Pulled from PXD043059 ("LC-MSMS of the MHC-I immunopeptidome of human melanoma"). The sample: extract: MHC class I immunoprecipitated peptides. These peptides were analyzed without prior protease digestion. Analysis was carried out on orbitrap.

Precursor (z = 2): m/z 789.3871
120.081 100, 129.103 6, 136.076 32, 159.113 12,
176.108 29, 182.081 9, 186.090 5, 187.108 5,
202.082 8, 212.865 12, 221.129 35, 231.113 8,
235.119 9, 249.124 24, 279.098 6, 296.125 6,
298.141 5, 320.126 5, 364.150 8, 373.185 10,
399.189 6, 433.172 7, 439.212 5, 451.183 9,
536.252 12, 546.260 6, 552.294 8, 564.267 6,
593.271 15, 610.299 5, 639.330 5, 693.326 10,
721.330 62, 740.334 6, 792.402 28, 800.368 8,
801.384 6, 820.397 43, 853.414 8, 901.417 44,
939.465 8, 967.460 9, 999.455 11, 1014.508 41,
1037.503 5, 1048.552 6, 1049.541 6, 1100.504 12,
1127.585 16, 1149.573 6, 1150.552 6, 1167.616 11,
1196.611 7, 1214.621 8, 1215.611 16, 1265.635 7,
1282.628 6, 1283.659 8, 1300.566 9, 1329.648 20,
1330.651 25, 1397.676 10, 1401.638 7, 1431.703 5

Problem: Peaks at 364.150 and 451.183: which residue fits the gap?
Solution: Spacing 87.033 -> serine (S), residue mass 87.032.

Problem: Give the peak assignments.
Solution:
182.081 → y1
296.125 → y2
800.368 → y6
901.417 → y7
1014.508 → y8
1127.585 → y9
1214.621 → y10
1329.648 → y11
249.124 → b2
364.150 → b3
451.183 → b4
564.267 → b5
1048.552 → b9
279.098 → y2-NH3
1196.611 → y10-H2O
231.113 → b2-H2O
433.172 → b4-H2O
546.260 → b5-H2O
221.129 → a2
202.082 → internal SN
120.081 → imm. F
136.076 → imm. Y
1330.651 → y11 13C

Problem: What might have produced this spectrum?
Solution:
* FTDSLITRNFSNY (confidence 0.99)

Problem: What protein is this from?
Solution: Geranylgeranyl transferase type-2 subunit alpha (RABGGTA, Q92696), residues 166 to 178.